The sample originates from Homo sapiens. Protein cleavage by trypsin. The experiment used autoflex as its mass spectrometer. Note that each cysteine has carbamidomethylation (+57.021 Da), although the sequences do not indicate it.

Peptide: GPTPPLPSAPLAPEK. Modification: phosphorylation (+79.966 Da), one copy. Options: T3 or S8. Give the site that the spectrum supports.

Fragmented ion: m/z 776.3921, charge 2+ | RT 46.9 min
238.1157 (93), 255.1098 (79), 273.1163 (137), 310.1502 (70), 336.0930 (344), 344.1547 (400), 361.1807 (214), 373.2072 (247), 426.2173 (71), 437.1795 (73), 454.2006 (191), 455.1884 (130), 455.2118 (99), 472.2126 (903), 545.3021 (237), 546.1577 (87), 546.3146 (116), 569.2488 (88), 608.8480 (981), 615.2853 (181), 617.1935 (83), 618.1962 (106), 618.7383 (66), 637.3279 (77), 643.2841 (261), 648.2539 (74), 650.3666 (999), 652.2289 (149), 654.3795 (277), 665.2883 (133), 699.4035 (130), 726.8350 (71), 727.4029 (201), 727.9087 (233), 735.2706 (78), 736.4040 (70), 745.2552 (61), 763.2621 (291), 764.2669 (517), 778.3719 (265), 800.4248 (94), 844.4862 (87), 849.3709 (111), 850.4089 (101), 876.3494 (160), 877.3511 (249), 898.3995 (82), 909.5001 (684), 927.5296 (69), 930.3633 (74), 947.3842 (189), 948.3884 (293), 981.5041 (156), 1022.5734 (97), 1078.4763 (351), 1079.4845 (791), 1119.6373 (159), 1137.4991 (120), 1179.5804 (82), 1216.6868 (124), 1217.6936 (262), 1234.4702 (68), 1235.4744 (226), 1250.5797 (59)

The modified site is T3, giving GPT(+79.97)PPLPSAPLAPEK. The site that agrees with b3 at 336.0930, y12++ at 608.8480 and y9 at 909.5001 is T3 and not S8.

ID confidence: very high, 99%
Explained peaks:
- 373.2072: y3
- 654.3795: y6
- 909.5001: y9
- 1022.5734: y10
- 1119.6373: y11
- 1216.6868: y12
- 608.8480: y12++
- 336.0930: b3
- 643.2841: b6
- 898.3995: b9
- 1179.5804: b12
- 650.3666: y13-H3PO4++
- 238.1157: b3-H3PO4
- 545.3021: b6-H3PO4
- 800.4248: b9-H3PO4
- 615.2853: a6
- 727.4029: precursor-H3PO4++
- 727.9087: precursor-H3PO4++ isotope